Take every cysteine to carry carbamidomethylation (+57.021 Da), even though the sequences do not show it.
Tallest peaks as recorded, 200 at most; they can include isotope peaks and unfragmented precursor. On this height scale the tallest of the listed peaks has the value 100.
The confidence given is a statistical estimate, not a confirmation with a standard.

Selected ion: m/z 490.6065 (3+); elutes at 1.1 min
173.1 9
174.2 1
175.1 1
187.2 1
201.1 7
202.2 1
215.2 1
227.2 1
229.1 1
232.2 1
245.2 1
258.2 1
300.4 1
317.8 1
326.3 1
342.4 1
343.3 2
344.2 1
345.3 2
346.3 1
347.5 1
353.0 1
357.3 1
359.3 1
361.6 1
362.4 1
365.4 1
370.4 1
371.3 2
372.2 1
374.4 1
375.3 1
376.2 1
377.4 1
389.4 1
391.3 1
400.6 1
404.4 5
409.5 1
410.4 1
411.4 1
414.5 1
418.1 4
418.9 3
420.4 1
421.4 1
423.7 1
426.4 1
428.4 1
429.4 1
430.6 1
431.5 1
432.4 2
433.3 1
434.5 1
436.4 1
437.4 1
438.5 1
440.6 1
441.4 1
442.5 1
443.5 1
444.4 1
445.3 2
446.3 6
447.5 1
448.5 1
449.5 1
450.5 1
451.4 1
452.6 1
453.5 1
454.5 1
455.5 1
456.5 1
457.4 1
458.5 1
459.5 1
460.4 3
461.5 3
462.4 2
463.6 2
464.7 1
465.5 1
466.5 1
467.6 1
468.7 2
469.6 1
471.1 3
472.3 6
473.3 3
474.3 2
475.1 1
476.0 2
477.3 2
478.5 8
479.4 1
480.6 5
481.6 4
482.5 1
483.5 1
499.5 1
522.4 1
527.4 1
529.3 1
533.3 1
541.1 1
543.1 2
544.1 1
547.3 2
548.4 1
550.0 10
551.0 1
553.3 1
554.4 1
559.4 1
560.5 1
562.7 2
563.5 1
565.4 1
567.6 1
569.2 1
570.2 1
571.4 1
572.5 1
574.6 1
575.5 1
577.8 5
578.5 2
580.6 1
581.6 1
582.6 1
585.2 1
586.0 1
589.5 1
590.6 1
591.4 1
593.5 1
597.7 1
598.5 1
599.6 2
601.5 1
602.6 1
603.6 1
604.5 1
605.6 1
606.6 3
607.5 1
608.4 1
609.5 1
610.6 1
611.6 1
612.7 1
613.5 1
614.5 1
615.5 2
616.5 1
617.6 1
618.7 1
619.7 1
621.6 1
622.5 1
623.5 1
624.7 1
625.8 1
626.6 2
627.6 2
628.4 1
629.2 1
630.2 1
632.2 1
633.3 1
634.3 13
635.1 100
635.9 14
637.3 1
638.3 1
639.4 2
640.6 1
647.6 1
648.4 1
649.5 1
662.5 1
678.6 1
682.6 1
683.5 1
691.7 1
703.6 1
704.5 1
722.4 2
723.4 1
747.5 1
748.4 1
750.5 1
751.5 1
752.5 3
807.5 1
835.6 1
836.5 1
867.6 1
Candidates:
#1 SLGITHIISSDLGR isolated at M+1 (90%)
#2 TPHALDSLLSFIR (5%)
Another sequence also explains some of the peaks.
Modifications: none
Theoretical neutral mass: 1467.8045 Da
Stretches of unproven order: S1-L2, H6-I7, L12-R14
Peak annotations (first sequence): 173.1: a2 or y3^2, 201.1: b2, 345.3: y3, 371.3: b4, 372.2: b4 M+1, 460.4: y4, 472.3: b5, 547.3: y5, 550.0: y10^2, 606.6: y11^2, 634.3: y6, 635.1: y12^2, 722.4: b7, 723.4: b7 M+1

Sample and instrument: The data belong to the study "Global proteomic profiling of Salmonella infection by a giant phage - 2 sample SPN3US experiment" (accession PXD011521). Proteolytic enzyme: trypsin. Tandem mass spectra were obtained on LTQ Orbitrap Velos. The fragment scans are low resolution (about ±0.5 m/z).